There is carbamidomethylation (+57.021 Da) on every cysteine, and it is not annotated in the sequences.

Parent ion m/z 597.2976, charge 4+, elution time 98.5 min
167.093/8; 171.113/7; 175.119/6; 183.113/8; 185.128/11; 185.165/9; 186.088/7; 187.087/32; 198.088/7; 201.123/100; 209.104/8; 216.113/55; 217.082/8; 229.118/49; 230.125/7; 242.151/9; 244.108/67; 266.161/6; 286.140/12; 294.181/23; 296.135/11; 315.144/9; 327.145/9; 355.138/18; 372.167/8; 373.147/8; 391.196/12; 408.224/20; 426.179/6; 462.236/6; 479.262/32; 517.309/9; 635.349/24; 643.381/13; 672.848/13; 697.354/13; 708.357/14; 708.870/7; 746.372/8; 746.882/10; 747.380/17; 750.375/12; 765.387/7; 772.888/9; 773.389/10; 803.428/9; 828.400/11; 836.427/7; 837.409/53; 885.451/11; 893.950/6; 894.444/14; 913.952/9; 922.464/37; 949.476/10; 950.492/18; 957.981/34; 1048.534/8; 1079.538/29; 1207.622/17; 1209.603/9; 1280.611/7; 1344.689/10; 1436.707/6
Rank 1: VEGWAGIEEAHKEISDGVANFK
Confidence: almost certain
PTMs: none
Error: +0.5 ppm
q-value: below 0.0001
Residues the ladder does not order: V1-E2, I7-E8, E9-A10, G17-V18, F21-K22
Interpreted peaks:
294.181: y2
408.224: y3
479.262: y4
635.349: y6
750.375: y7
837.409: y8
950.492: y9
1079.538: y10
1207.622: y11
1344.689: y12
672.848: y12(2+)
772.888: y14(2+)
893.950: y16(2+)
922.464: y17(2+)
957.981: y18(2+)
229.118: b2
286.140: b3
391.196: y3-NH3
462.236: y4-NH3
828.400: y15-H2O(2+)
913.952: y17-NH3(2+)
949.476: y18-NH3(2+)
201.123: a2
171.113: int GI
186.088: int AN
209.104: int AH
216.113: int GW-CO
242.151: int AGI
244.108: int GW
266.161: int HK
315.144: int GWA
372.167: int GWAG
773.389: y14(2+)+i

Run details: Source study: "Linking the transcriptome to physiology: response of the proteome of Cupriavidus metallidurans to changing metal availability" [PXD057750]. The sample analysed here came from Cupriavidus metallidurans CH34. Conditions of this sample: medium: Tris-buffered mineral salt medium with sodium gluconate. Enzyme used for proteolysis: trypsin. The fragmentation method was HCD, and the measurements were made on Orbitrap Exploris 480.